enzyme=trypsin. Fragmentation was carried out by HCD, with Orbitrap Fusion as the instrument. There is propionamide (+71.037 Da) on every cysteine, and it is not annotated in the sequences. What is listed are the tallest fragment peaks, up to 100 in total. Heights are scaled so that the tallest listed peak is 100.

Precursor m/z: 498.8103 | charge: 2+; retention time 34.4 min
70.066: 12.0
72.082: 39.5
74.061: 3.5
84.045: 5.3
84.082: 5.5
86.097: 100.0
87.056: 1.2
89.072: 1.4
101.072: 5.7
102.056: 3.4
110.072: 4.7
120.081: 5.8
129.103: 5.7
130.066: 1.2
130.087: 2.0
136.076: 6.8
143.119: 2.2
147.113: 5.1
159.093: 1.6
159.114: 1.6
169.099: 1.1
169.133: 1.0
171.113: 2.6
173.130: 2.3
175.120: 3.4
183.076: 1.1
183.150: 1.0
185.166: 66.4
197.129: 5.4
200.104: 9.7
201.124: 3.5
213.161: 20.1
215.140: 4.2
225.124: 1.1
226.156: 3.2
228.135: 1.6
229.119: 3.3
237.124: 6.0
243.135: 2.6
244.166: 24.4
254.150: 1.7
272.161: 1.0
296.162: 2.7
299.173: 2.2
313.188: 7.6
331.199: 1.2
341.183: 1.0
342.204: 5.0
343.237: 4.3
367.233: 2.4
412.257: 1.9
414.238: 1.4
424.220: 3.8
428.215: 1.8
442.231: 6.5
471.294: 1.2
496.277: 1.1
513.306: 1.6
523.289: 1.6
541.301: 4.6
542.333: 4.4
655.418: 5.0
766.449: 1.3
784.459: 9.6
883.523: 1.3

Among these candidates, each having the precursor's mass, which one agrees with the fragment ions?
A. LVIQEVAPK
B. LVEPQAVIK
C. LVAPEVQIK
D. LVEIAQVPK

D
Tally of matched b and y ions: 6 for A, 6 for B, 5 for C and 10 for D.

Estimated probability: 99%
Fragment matches: 86.097 imm. L/I | 185.166 a2 | 72.082 imm. V | 244.166 y2 | 213.161 b2 | 70.066 imm. P | 200.104 internal AQ | 784.459 y7 | 313.188 internal IAQ | 442.231 internal EIAQ | 129.103 y1-H2O | 101.072 imm. Q | 84.082 imm. K-NH3 | 197.129 internal VP | 84.045 imm. E-H2O | 147.113 y1 | 342.204 b3 | 655.418 y6 | 542.333 y5 | 343.237 y3 | 215.140 internal EI-CO | 201.124 internal VE-CO | 102.056 imm. E | 229.119 internal VE | 226.156 y2-H2O | 243.135 internal EI | 299.173 internal AQV | 130.087 y1-NH3 | 412.257 internal IAQV | 228.135 internal QV | 883.523 y8 | 766.449 y7-H2O | 471.294 y4 | 225.124 internal EI-H2O | 169.133 internal VP-CO